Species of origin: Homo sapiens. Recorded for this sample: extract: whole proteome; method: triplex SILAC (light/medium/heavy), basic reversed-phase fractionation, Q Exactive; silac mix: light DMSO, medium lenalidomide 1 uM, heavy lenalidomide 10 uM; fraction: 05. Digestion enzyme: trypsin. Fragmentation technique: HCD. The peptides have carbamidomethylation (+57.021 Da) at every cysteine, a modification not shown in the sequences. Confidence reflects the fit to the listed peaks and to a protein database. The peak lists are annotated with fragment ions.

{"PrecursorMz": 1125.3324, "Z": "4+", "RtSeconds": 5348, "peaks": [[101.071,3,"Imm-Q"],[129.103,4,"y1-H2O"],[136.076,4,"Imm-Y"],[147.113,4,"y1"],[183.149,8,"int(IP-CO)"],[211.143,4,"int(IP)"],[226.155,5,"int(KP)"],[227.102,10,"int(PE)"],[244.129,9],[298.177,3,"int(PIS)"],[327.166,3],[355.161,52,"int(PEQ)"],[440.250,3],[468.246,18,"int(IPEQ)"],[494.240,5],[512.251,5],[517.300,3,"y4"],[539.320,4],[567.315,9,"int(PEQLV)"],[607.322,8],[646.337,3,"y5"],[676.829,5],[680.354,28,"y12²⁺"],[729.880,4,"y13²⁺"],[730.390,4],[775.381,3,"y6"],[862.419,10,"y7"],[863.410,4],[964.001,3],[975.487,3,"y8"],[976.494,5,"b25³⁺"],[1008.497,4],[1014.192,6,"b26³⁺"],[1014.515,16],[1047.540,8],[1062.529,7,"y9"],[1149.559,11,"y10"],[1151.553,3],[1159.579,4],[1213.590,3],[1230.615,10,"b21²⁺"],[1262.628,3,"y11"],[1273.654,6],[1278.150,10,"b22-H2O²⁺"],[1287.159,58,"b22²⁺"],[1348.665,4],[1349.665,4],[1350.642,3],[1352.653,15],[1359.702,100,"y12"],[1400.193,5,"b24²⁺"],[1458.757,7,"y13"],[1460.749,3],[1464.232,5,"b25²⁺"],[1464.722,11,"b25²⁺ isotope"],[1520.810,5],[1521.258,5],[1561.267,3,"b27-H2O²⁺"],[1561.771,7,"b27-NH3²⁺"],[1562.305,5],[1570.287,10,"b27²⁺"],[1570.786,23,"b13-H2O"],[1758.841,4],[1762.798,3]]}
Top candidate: EKPKPDFYIQDINAGLRDETEIPEQLVPISSLSEEQLEK (prob. 90%)
Theoretical neutral mass: 4497.2803 Da; Precursor mass error: +4.5 ppm; Cleavages seen: 15 of 38; Protein: tRNA:m(4)X modification enzyme TRM13 homolog (TRMT13, Q9NUP7); Observed mass: 4497.300 Da; Residues the ladder does not order: E1-E21, P23-E24, Q36-E38